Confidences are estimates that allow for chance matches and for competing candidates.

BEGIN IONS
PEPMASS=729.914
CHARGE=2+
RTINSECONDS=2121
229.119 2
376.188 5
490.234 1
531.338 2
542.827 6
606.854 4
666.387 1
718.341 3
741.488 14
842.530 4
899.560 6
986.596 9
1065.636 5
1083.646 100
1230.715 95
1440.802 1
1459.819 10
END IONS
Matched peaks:
741.488  y7
842.530  y8 +T
899.560  y9 +G
986.596  y10 +S
1083.646  y11 +P
1230.715  y12 +F
229.119  b2 +VE
376.188  b3 +F
718.341  b7
1065.636  y11-H2O
606.854  y12-H2O^2+
Likeliest peptide: VEFPSGTPLLSLAK
Confidence: 90%
Chemical formula: C68H111N15O20
Cleavages seen: 6 of 13
Order not fixed by the main ion series: V1-E2, P8-K14

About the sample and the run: Sampled organism(s): Phytophthora nicotianae. Protease used: trypsin. Recorded on timsTOF Pro.